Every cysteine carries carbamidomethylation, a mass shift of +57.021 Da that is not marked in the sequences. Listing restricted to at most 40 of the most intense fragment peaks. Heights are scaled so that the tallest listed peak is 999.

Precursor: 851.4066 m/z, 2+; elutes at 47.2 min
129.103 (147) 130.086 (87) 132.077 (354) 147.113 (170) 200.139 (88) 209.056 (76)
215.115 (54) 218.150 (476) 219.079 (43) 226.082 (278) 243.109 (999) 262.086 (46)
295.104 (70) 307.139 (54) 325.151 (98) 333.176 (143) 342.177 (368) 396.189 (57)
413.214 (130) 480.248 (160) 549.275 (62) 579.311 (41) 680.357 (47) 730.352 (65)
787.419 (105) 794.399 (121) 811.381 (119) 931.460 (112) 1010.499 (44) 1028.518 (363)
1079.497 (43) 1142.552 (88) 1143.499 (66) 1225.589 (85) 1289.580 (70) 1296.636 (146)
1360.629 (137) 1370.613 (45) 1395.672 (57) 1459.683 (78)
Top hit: NQVAM[Oxidation]NPHNTVFDAK
How sure: high
Other possibilities: none in contention
Mods: oxidation on M5
Formula: C72H112N22O24S
Calculated mass: 1700.7941 Da
Mass error: +2.7 ppm
Share of listed intensity explained: 83%
Bonds covered: 13 of 14
Neutral mass: 1700.799 Da
Residues the ladder does not order: N1-Q2
Labelled peaks: 147.113 y1, 218.150 y2, 333.176 y3, 480.248 y4, 579.311 y5, 680.357 y6, 794.399 y7, 931.460 y8, 1028.518 y9, 1142.552 y10, 1289.580 y11, 1360.629 y12, 1459.683 y13, 730.352 y13++, 243.109 b2, 342.177 b3, 413.214 b4, 129.103 y1-H2O, 130.086 y1-NH3, 200.139 y2-H2O, 1010.499 y9-H2O, 1225.589 y11-CH4SO, 1296.636 y12-CH4SO, 226.082 b2-NH3, 325.151 b3-NH3, 396.189 b4-NH3, 215.115 a2, 219.079 int(AM[Oxidation]), 262.086 int(M[Oxidation]N), 549.275 int(PHNTV)

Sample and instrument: Species in the dataset: Caenorhabditis elegans and Homo sapiens. The proteins underwent trypsin digestion. The fragmentation method was HCD, and the measurements were made on Q Exactive HF.